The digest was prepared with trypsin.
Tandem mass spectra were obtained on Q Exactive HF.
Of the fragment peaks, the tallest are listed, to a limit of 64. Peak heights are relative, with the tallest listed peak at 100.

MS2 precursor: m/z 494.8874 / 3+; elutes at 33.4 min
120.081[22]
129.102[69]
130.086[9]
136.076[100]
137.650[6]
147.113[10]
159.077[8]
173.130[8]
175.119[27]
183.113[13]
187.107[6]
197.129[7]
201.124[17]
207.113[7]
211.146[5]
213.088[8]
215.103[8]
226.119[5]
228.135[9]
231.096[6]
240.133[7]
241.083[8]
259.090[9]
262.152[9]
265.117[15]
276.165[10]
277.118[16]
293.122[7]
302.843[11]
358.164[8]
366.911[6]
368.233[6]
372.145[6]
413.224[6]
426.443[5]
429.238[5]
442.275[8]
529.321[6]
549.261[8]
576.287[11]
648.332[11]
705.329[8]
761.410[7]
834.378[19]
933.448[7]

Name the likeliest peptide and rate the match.
1) GAYEEVEEYHTR [0.99]

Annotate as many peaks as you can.
136.076 (imm. Y), 175.119 (y1), 207.113 (y3²⁺), 276.165 (y2), 413.224 (y3), 576.287 (y4), 705.329 (y5), 834.378 (y6), 933.448 (y7)

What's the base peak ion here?
m/z 136.076 corresponds to imm. Y, i.e. the immonium ion of tyrosine.